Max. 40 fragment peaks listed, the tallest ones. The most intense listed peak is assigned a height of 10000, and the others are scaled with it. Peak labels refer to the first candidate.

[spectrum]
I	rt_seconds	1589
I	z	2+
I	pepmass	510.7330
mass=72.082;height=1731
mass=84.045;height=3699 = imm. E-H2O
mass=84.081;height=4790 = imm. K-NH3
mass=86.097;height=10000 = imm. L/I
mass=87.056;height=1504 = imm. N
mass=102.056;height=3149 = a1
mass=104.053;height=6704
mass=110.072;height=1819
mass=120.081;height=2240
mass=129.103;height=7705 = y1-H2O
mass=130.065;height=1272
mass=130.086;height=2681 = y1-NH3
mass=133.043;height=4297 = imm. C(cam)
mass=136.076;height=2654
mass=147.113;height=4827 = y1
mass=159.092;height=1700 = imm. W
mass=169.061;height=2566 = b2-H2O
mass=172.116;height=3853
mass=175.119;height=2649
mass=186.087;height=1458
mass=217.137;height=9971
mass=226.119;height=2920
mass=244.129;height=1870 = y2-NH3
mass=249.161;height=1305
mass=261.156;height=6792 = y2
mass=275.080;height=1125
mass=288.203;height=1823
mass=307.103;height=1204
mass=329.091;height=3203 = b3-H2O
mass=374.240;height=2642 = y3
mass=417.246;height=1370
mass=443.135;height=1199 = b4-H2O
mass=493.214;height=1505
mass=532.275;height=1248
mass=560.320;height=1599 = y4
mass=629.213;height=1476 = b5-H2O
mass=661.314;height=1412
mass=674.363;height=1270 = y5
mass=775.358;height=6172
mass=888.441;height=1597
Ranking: {"EGC(+57.02)NWLNK": 0.99}
Mods: carbamidomethylation on C3 | Monoisotopic mass: 1019.4495 Da | Mass error: +1.9 ppm | Explained intensity: 54% | Backbone bonds with an ion: 5 of 7

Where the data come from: Enzyme: trypsin. The technique used to fragment the peptides was HCD.